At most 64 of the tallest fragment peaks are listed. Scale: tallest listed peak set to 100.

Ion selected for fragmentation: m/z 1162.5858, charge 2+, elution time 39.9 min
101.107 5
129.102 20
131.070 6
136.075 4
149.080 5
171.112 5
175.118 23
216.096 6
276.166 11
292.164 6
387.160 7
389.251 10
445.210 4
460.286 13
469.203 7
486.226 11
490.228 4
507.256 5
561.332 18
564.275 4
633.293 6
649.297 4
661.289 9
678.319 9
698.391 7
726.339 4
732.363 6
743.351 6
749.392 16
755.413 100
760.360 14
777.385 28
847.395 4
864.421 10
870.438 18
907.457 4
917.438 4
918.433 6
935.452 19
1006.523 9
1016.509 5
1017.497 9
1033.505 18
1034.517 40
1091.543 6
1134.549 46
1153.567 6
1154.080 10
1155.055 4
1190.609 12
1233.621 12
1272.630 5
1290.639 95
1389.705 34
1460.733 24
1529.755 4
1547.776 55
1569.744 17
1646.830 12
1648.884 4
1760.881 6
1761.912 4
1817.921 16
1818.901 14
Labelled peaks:
175.118	y1 +R
276.166	y2 +T
389.251	y3 +L
460.286	y4 +A
561.332	y5 +T
698.391	y6 +H
755.413	y7 +G
870.438	y8 +D
1033.505	y9 +Y
1134.549	y10 +T
1233.621	y11 +V
1290.639	y12 +G
1389.705	y13 +V
1460.733	y14 +A
1547.776	y15 +S
1646.830	y16 +V
1760.881	y17 +N
1817.921	y18 +G
292.164	b2 +KY
507.256	b4 +SQ
564.275	b5 +G
678.319	b6 +N
777.385	b7 +V
864.421	b8 +S
935.452	b9 +A
1034.517	b10 +V
1091.543	b11 +G
1190.609	b12 +V
1569.744	b15 +TYD
1272.630	y12-H2O
1529.755	y15-H2O
490.228	b4-NH3
661.289	b6-NH3
760.360	b7-NH3
847.395	b8-NH3
917.438	b9-H2O
918.433	b9-NH3
1016.509	b10-H2O
1017.497	b10-NH3
101.107	a1
749.392	a7
907.457	a9
1006.523	a10
1153.567	precursor-H2O²⁺
1154.080	precursor-NH3²⁺
171.112	internal AV
216.096	internal SQ
387.160	internal SQGN
136.075	imm. Y
Interpretation: KYSQGNVSAVGVTYDGHTALTR 0.99
Monoisotopic mass: 2323.1557 Da | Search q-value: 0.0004 | Order not fixed by the main ion series: K1-Y2, S3-Q4

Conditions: Enzymatic digestion was performed using trypsin. Mass spectrometer: Q Exactive. Fragmentation method: HCD.